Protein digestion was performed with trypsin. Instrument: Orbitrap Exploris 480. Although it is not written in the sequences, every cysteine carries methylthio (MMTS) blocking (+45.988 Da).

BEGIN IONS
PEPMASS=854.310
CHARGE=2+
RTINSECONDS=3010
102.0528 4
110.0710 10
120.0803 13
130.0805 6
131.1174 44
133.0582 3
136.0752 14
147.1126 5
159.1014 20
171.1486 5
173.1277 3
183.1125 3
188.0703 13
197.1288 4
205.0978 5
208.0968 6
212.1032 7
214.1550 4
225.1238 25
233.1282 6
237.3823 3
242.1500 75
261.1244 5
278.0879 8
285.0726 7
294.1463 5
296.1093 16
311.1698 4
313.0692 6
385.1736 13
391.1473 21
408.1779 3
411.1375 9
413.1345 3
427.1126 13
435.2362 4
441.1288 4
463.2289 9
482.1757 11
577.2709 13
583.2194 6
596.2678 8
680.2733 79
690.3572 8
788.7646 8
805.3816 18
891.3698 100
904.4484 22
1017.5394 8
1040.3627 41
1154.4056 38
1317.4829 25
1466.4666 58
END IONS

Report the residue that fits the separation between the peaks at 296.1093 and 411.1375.
Between the peaks lies a gap of 115.0282, matching aspartate (D), for which the residue mass is 115.0269.

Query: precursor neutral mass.
Neutral mass: 1706.605 Da; formula: (m/z − 1.00728) × 2.

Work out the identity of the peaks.
y1: 147.1126
y2: 296.1093
y3: 411.1375
y4: 482.1757
y5: 583.2194
y6: 680.2733
y8: 891.3698
y9: 1040.3627
y10: 1154.4056
y11: 1317.4829
y12: 1466.4666
b2: 242.1500
b3: 391.1473
y13-H2O++: 788.7646
b2-NH3: 225.1238
a2: 214.1550
internal-PN: 212.1032
internal-CY-CO: 285.0726
internal-CY: 313.0692
internal-PTAD: 385.1736
internal-CYN: 427.1126
internal-QCY: 441.1288
internal-PNPTAD: 596.2678
imm(Y): 136.0752

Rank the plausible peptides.
LQCYNCPNPTADCK, near certain, 99%